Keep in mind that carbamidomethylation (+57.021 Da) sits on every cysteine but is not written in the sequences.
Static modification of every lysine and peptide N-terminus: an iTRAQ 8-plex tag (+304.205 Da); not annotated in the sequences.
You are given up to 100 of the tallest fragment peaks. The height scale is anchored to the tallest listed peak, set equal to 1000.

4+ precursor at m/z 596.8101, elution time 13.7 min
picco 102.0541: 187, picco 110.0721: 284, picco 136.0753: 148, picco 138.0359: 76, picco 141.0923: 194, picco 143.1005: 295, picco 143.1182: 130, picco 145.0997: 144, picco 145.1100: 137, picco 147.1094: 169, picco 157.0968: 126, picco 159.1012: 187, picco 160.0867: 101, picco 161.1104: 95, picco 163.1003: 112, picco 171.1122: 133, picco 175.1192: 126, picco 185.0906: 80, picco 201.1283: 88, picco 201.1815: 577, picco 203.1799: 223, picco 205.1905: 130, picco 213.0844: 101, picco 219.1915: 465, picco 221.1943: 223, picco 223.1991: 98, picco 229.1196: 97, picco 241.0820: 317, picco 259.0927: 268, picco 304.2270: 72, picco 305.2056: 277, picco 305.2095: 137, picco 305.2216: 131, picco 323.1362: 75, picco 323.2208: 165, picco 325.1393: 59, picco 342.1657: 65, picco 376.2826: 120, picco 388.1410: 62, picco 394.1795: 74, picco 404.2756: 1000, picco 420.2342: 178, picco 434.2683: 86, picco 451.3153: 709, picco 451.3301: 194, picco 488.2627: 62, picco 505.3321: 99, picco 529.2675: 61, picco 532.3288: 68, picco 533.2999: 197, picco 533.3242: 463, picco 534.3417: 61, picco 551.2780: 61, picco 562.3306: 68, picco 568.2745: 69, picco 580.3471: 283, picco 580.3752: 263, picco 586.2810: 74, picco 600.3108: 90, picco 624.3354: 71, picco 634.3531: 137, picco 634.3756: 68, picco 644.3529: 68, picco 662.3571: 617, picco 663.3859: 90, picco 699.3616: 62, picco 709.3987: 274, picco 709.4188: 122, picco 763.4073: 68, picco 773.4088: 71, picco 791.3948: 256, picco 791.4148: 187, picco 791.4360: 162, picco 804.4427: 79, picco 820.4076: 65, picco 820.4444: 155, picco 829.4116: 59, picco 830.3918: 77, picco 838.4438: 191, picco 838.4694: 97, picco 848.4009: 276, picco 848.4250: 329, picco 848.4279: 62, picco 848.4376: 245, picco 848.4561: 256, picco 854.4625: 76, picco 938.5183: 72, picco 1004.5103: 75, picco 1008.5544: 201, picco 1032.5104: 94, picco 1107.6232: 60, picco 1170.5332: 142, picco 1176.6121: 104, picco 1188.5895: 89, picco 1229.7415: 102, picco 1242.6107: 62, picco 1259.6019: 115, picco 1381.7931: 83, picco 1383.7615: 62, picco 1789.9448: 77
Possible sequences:
  VEEEGPSSSAVAVEEEK	0.99
PTMs: only the fixed ones; Molecular formula: C87[13C]14H166N24[15N]2O39; Monoisotopic mass: 2383.2216 Da; Mass error: -4.3 ppm; Intensity explained: 32%; From protein: Patellin-3 (Ahy_A03g015856, A0A445E1H1); Position in protein: 250-266; Taxon: Arachis hypogaea
Annotated peaks:
m/z 102.0541: imm(E)
m/z 305.2095: tag ion
m/z 376.2826: a1
m/z 404.2756: b1
m/z 451.3153: y1
m/z 505.3321: a2
m/z 533.3242: b2
m/z 624.3354: y9-18(2+)
m/z 634.3756: a3
m/z 644.3529: b3-18
m/z 662.3571: b3
m/z 709.3987: y3
m/z 763.4073: a4
m/z 773.4088: b4-18
m/z 791.4148: b4
m/z 820.4444: y4-18
m/z 838.4438: y4
m/z 848.4279: b5
m/z 1008.5544: y6
m/z 1032.5104: b7
m/z 1107.6232: y7
m/z 1188.5895: b9-18
m/z 1259.6019: b10-18

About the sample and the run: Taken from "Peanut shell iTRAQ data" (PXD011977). Sample organism: Arachis hypogaea. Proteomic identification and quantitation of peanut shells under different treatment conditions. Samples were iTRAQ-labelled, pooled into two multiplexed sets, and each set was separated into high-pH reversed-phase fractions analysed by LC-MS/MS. The sample: run type: fraction series; material: shell; extract: high-pH reversed-phase peptide fraction; itraq channels: mixed treatment conditions. Cleavage enzyme: trypsin. Tandem mass spectra were obtained on TripleTOF 5600.